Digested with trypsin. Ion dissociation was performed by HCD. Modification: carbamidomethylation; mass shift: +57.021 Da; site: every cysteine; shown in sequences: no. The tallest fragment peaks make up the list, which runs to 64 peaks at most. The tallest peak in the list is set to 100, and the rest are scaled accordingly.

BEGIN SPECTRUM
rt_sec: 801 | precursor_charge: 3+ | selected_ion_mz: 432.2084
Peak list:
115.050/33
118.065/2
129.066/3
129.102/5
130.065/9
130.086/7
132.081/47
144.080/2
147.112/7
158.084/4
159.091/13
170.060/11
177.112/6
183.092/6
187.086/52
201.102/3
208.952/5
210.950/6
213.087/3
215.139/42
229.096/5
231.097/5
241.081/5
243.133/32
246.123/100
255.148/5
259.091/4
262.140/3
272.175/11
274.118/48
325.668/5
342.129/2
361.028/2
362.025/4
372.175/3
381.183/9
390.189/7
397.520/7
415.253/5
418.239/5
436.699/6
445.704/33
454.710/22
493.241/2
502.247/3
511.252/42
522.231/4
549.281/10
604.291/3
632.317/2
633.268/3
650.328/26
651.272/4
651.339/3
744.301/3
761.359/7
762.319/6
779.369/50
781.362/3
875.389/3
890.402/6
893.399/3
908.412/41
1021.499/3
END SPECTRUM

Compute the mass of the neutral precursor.
1293.603 Da, i.e. (m/z − 1.00728) × 3.

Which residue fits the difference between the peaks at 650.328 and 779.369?
gap=129.041; residue=glutamate (E); residue mass=129.043

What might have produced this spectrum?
{"SWIEETMRDK": "99%"}

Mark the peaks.
147.11 y1
262.14 y2
418.24 y3
549.28 y4
650.33 y5
325.67 y5^2
779.37 y6
390.19 y6^2
908.41 y7
454.71 y7^2
1021.50 y8
511.25 y8^2
604.29 y9^2
274.12 b2
129.10 y1-H2O
130.09 y1-NH3
632.32 y5-H2O
761.36 y6-H2O
381.18 y6-H2O^2
890.40 y7-H2O
445.70 y7-H2O^2
502.25 y8-H2O^2
246.12 a2
213.09 internal ET-H2O
215.14 internal IE-CO
231.10 internal ET
241.08 internal EE-H2O
243.13 internal IE
259.09 internal EE
372.18 internal IEE
159.09 Imm-W

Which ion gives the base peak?
The annotation at m/z 246.123 is a2, which stands for the first 2 residues (SW), charge 1+, minus CO.